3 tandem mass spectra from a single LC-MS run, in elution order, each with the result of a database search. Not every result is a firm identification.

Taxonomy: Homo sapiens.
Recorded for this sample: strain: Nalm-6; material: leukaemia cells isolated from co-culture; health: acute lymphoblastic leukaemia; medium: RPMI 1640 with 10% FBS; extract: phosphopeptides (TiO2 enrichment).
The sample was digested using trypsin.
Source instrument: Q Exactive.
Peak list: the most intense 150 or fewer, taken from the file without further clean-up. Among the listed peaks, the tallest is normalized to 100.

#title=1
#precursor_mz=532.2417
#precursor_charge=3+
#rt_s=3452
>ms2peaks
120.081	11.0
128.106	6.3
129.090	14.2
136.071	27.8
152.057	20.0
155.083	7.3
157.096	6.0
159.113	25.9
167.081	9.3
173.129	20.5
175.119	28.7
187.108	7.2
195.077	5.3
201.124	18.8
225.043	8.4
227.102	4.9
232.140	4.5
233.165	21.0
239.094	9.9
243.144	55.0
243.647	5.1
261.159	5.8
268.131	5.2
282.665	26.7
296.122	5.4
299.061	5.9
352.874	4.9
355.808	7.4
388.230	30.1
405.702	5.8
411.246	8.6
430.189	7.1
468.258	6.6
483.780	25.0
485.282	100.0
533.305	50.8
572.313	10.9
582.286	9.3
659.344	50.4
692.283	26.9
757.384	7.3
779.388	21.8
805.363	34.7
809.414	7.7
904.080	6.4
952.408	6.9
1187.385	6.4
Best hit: VTNDIS[Phospho]PESSPGVGR
Confidence: confident
Mods: phosphorylation on S6
Interpreted peaks:
y1+ +R	175.119
y2+ +G	232.140
y4+ +GV	388.230
y5+ +P	485.282
y5++	243.144
y6+ +S	572.313
y7+ +S	659.344
b2+ +VT	201.124
b4+ +ND	430.189
y5-NH3+	468.258
a2+	173.129
PG internal	155.083
GV internal	157.096
PE internal	227.102
y5++ isotope	243.647

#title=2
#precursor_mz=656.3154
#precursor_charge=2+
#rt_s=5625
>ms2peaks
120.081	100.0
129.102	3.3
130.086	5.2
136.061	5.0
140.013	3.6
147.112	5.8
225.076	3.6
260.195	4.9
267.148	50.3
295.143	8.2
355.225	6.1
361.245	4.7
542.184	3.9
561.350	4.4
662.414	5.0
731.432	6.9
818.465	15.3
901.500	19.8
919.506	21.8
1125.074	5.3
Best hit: FFTSS[Phospho]TSLTLK
Confidence: tentative
Close rivals: FFTS[Phospho]STSLTLK - doubtful; FFTSST[Phospho]SLTLK - doubtful
Interpreted peaks (first sequence):
y1+ +K	147.112
y2+ +L	260.195
y3+ +T	361.245
y5+ +SL	561.350
y6+ +T	662.414
b2+ +FF	295.143
y1-H2O+	129.102
y1-NH3+	130.086
y7-H3PO4+	731.432
y8-H3PO4+	818.465
y9-H3PO4+	919.506
a2+	267.148
imm F	120.081

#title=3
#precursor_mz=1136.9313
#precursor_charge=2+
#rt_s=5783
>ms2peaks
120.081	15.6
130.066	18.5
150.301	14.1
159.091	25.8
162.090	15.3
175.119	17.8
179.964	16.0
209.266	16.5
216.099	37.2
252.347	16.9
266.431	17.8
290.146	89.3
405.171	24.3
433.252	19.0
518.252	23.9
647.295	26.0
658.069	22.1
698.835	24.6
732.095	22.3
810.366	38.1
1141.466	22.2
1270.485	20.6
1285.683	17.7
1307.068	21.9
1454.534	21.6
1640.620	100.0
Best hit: NTFTAWS[Phospho]DEESDYEIDDR
Confidence: fairly confident
Mods: phosphorylation on S7
Interpreted peaks:
y1+ +R	175.119
y2+ +D	290.146
y3+ +D	405.171
y4+ +I	518.252
y5+ +E	647.295
y6+ +Y	810.366
y9+ +ESD	1141.466
y10+ +E	1270.485
b2+ +NT	216.099
y12-H3PO4+	1454.534
y13-H3PO4+	1640.620
imm F	120.081
imm W	159.091